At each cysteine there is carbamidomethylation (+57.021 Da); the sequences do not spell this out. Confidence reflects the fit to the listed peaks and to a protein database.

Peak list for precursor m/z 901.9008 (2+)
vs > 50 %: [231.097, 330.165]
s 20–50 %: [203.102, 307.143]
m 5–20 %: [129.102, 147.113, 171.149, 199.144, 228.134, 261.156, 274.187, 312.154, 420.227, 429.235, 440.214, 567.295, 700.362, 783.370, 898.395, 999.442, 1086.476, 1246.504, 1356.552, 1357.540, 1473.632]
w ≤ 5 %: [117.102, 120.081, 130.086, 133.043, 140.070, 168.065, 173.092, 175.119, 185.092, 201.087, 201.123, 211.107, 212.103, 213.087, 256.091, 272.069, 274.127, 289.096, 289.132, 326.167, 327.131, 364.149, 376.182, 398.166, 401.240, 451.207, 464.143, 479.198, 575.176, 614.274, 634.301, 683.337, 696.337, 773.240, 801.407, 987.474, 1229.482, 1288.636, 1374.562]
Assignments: Imm-F 120.081; y1-H2O 129.102; y1-NH3 130.086; Imm-C(cam) 133.043; y1 147.113; VV-CO internal 171.149; VV internal 199.144; a2 203.102; b2-H2O 213.087; VQ internal 228.134; b2 231.097; QC internal 289.096; y2-H2O 289.132; y2 307.143; b3-H2O 312.154; b3 330.165; SEF internal 364.149; a4 401.240; y3 420.227; b4 429.235; CSTD internal 464.143; y4 567.295; y5 696.337; y6 783.370; y7 898.395; y8 999.442; y9 1086.476; y10-NH3 1229.482; y10 1246.504; y11-H2O 1356.552; y11-NH3 1357.540; y11 1374.562; y12 1473.632
Shortlist:
1. TEVVQCSTDSEFLCK: 0.99
Modifications: only the fixed ones | Molecular formula: C74H119N19O29S2 | Calculated monoisotopic mass: 1801.7863 Da | Error: +0.4 ppm | Explained intensity: 77% | Bonds covered: 13 of 14 | Stretches of unproven order: T1-E2

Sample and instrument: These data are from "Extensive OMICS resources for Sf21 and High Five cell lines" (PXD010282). Organisms in this study: Spodoptera frugiperda and Trichoplusia ni. The sample: strain: Sf21; material: cells; extract: tryptic peptides, high pH reversed-phase prefractionated; method: MaxQuant Andromeda peak list, HCD FTMS. The protease used was trypsin. These are deconvoluted peaks, so an ion of higher charge, the precursor included, can appear at its 1+ m/z.